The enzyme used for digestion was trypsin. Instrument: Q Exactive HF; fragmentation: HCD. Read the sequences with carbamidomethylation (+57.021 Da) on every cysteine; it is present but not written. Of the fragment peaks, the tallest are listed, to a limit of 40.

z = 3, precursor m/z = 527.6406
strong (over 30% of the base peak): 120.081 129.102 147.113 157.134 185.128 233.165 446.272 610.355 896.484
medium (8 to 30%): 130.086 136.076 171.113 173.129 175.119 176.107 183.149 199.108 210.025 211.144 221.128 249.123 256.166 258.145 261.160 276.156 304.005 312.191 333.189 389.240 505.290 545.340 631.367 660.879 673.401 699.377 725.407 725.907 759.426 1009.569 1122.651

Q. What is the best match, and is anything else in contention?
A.
#1 IFTPLLHQIELEK	99%

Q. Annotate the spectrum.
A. 120.08 immonium F | 129.10 y1-H2O+ | 130.09 y1-NH3+ | 147.11 y1+ | 171.11 int TP-CO | 183.15 int PL-CO | 199.11 int TP | 211.14 int PL | 221.13 int FT-CO | 233.17 a2+ | 249.12 int FT | 258.15 y2-H2O+ | 261.16 b2+ | 276.16 y2+ | 312.19 int TPL | 389.24 y3+ | 505.29 y8++ | 610.36 y10++ | 631.37 y5+ | 660.88 y11++ | 725.41 y12-H2O++ | 725.91 y12-NH3++ | 759.43 y6+ | 896.48 y7+ | 1009.57 y8+ | 1122.65 y9+

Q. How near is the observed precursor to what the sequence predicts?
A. theoretical_mz=527.6397; error=+1.6 ppm.

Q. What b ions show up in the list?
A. b2.

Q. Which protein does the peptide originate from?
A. Glucose-6-phosphate 1-dehydrogenase (G6PD, P11413), residues 464 to 476.

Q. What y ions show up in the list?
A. y1, y2, y3, y5, y6, y7, y8, y9, y10 and y11.